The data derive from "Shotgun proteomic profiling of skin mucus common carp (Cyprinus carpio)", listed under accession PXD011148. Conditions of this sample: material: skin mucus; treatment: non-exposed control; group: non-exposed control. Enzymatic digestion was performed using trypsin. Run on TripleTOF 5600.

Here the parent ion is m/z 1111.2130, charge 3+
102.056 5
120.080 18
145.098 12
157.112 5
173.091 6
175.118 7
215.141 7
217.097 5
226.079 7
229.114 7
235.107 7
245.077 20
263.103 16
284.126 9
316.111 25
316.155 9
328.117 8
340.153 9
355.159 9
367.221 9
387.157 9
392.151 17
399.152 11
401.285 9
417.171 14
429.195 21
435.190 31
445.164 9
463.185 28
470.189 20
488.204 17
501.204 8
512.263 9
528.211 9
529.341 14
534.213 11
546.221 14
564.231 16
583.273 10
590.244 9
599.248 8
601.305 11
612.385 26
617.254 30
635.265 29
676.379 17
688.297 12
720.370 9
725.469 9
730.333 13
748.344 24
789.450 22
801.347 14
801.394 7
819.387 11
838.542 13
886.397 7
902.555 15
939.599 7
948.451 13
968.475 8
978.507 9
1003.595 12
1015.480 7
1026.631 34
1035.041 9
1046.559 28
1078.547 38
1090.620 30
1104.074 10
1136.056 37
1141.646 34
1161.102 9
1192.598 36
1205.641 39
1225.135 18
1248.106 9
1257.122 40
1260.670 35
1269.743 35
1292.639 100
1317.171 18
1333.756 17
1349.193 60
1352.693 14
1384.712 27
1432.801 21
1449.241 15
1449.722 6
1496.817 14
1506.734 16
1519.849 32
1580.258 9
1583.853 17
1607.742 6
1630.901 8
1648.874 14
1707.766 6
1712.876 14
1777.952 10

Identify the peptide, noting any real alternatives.
TAFDEAIAELDSLNEESYKDSTLIM(+15.99)QLLR
Posterior probability: 0.95

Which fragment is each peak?
ion	m/z
y1	175.118
y3	401.285
y4	529.341
y5	676.379
y6	789.450
y7	902.555
y8	1003.595
y9	1090.620
y10	1205.641
y11	1333.756
y12	1496.817
y13	1583.853
y14	1712.876
y16++	978.507
y17++	1035.041
y18++	1078.547
y19++	1136.056
y20++	1192.598
y21++	1257.122
y22++	1292.639
y23++	1349.193
y24++	1384.712
y25++	1449.241
y26++	1506.734
y27++	1580.258
b2	173.091
b4	435.190
b5	564.231
b6	635.265
b7	748.344
b8	819.387
y5-CH4SO	612.385
y6-CH4SO	725.469
y8-CH4SO	939.599
y9-CH4SO	1026.631
y11-CH4SO	1269.743
y13-CH4SO	1519.849
y21-H2O++	1248.106
b4-H2O	417.171
b5-H2O	546.221
b6-H2O	617.254
b7-H2O	730.333
a2	145.098
int. FD-CO	235.107
int. DE	245.077
int. FD	263.103
int. DEA	316.111
int. DEAI	429.195
imm. F	120.080

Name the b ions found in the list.
b2, b4, b5, b6, b7 and b8.